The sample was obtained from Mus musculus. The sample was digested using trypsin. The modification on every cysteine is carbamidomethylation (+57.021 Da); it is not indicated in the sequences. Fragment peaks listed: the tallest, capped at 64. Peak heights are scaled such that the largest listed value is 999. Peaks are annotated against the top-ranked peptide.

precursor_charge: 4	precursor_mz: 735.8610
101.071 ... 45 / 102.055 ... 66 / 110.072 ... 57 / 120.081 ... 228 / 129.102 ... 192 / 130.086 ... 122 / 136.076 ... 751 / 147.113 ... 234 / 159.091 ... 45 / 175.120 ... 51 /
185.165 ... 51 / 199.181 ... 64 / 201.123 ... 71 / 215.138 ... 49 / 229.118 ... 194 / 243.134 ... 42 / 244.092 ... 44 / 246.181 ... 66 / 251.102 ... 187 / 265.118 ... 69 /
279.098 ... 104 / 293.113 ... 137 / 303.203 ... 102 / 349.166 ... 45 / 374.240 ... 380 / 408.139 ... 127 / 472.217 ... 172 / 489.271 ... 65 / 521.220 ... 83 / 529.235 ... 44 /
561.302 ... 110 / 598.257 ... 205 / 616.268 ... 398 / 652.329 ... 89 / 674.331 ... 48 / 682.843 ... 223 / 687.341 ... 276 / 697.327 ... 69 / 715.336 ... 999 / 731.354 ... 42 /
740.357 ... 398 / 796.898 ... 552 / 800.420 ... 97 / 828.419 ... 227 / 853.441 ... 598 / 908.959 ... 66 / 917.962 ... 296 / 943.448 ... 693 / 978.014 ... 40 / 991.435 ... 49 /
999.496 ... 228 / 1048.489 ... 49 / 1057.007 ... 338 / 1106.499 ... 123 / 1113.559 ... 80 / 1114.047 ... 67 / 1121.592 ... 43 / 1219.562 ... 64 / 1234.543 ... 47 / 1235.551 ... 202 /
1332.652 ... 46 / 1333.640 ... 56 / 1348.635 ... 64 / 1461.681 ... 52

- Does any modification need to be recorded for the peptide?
  No modifications to list.

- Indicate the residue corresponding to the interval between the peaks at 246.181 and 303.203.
  The observed gap, 57.022, agrees with the residue mass of glycine (G), 57.021.

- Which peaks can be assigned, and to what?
    147.113 y1
  246.181 y2
  303.203 y3
  374.240 y4
  489.271 y5
  652.329 y6
  1121.592 y10
  561.302 y10++
  682.843 y12++
  740.357 y13++
  796.898 y14++
  853.441 y15++
  917.962 y16++
  999.496 y17++
  1057.007 y18++
  1113.559 y19++
  472.217 b4
  529.235 b5
  616.268 b6
  715.336 b7
  828.419 b8
  943.448 b9
  1235.551 b11
  1348.635 b12
  129.102 y1-H2O
  130.086 y1-NH3
  674.331 y12-NH3++
  908.959 y16-H2O++
  1048.489 y18-NH3++
  598.257 b6-H2O
  697.327 b7-H2O
  349.166 b7-H2O++
  687.341 a7
  800.420 a8
  201.123 internal ID-CO
  215.138 internal EL-CO
  229.118 internal ID
  243.134 internal EL
  244.092 internal DQ
  251.102 internal DY-CO
  265.118 internal YE-CO
  279.098 internal DY
  293.113 internal YE
  408.139 internal DYE
  521.220 internal IDYE
  101.071 imm Q
  102.055 imm E
  136.076 imm Y

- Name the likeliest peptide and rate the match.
  RAEDGSVIDYELIDQDARELYDAGVK
Estimated probability: 99%
Runners-up: -